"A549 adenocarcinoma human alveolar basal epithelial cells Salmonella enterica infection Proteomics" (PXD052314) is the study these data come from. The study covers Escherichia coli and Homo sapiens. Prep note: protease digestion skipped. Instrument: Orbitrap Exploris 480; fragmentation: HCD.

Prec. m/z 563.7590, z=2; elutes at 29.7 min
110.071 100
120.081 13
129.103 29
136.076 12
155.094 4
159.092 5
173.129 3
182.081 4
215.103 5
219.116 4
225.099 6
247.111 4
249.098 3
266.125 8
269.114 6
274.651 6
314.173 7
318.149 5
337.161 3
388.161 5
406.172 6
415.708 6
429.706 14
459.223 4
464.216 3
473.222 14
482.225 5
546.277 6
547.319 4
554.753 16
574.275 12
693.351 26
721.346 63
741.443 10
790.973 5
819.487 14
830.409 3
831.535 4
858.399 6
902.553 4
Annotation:
mz,ion
182.081,y1
269.114,y2
406.172,y3
574.275,b6
721.346,b7
858.399,b8
429.706,b8^2
473.222,b9^2
388.161,y3-18
464.216,b9-18^2
693.351,a7
830.409,a8
554.753,prec-18^2
225.099,int HS
110.071,Imm-H
120.081,Imm-F
136.076,Imm-Y
Hits:
- RTGGMAFHSY (probable)
Modified residues: none
Formula: C49H71N15O14S
Calculated mass: 1125.5026 Da
Matched intensity: 68%
Backbone bonds with an ion: 4 of 9
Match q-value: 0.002
Protein match: Fatty acid synthase (FASN, P49327)
Protein's organism: Homo sapiens
Neutral mass: 1125.503 Da
Residues the ladder does not order: R1-A6